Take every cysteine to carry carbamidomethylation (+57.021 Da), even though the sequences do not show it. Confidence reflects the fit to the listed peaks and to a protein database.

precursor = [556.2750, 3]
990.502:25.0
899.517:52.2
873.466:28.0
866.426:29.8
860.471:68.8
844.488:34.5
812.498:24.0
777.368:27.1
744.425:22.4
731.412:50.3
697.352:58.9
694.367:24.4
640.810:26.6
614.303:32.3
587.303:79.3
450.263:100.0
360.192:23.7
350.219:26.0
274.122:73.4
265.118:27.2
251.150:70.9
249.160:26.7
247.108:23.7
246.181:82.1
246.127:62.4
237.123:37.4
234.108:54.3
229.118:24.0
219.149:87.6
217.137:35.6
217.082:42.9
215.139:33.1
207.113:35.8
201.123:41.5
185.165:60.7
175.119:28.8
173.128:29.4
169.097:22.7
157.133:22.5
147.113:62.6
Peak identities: 147.113 y1+ +K, 246.181 y2+ +V, 587.303 y5+ +PED, 640.810 y11++, 697.352 y12++ +I, 777.368 y13++ +C, 274.122 b2+ +LC, 246.127 a2+
Rank 1: LCIEANEHLPEDVK
Confidence: highly likely, 90%
PTMs: only the fixed ones
Elemental formula: C71H115N19O25S
Monoisotopic mass: 1665.8032 Da
Precursor mass error: -0.0 ppm
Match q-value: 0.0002
Precursor neutral mass: 1665.803 Da

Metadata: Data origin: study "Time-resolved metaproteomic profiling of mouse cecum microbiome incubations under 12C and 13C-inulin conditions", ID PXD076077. The digesting enzyme was trypsin. Instrument and fragmentation method: Orbitrap Fusion, HCD.